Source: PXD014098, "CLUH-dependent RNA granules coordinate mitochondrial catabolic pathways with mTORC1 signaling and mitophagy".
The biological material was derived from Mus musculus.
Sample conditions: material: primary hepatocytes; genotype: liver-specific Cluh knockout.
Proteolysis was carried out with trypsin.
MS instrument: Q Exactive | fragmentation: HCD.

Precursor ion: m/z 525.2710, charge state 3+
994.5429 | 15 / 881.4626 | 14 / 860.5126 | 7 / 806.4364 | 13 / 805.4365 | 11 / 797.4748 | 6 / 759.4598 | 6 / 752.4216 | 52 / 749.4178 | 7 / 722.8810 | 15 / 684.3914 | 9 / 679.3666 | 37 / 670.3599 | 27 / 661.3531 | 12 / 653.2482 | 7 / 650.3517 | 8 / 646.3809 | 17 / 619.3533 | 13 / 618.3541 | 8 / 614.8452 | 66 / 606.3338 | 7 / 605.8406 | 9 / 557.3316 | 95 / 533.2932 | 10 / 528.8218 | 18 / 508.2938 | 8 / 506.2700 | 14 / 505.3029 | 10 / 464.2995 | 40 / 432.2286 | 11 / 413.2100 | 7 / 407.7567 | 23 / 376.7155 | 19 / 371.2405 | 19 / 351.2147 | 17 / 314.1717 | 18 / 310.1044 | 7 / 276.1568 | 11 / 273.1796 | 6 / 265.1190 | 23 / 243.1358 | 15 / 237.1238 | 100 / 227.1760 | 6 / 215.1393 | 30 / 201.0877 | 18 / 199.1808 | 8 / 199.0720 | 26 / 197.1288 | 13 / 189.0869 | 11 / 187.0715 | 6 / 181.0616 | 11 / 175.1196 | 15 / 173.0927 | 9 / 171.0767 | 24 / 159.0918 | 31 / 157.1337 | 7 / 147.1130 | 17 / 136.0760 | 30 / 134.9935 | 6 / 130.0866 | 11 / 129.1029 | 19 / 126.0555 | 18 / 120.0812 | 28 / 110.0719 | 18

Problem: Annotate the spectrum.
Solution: 159.0918 imm. W | 175.1196 y1 | 189.0869 a2 | 199.0720 b2-H2O | 351.2147 y5++ | 407.7567 y6++ | 464.2995 y7++ | 528.8218 y8++ | 557.3316 y9++ | 605.8406 y10-H2O++ | 606.3338 y10-NH3++ | 614.8452 y10++ | 670.3599 y11-H2O++ | 679.3666 y11++ | 684.3914 y5-NH3 | 722.8810 y12++ | 797.4748 y6-NH3

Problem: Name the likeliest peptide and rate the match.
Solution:
#1 ESEDGELLWRLAR (confidence 99%)
Apparently also in the isolation window: TYAEILEPFHPVR [z=3] - 265.1190 b2 | 371.2405 y3 | 752.4216 y6 | 881.4626 y7 | 994.5429 y8